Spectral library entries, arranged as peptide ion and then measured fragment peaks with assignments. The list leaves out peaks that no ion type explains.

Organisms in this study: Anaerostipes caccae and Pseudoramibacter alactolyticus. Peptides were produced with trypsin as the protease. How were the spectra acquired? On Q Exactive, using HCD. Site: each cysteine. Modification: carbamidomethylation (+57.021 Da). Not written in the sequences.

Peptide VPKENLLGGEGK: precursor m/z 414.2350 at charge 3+
86.097 100 imm L/I
87.056 5 imm N
101.108 3 imm K
102.055 6 imm E
115.050 6 int(GG)
129.102 68 y1-H2O
130.086 11 y1-NH3
143.118 13 int(LG-CO)
147.113 19 y1
159.076 3 int(GE-CO)
169.134 6 a2
171.113 5 int(LG)
186.123 9 y2-H2O
187.071 6 int(GE)
187.108 4 y2-NH3
197.129 4 b2
199.181 3 int(LL-CO)
204.134 44 y2
226.155 13 int(PK)
227.175 3 int(LL)
228.135 4 int(NL)
244.093 7 int(EN)
315.167 8 y3-H2O
333.179 4 y3
355.197 4 int(PKE)
357.177 5 int(ENL)
372.186 3 y4-H2O
390.198 12 y4
429.208 6 y5-H2O
447.220 80 y5
469.242 5 int(PKEN)
514.269 3 y10-NH3^2
522.787 8 y10^2
542.291 3 y6-H2O
551.283 3 b5-NH3
560.304 22 y6
562.802 4 y11-NH3^2
568.308 9 b5
571.313 12 y11^2
582.326 18 int(PKENL)
681.392 19 b6
695.405 2 int(PKENLL)
787.425 6 y8
899.444 3 y9-NH3
916.473 14 y9
1044.562 3 y10
Estimated confidence: 99%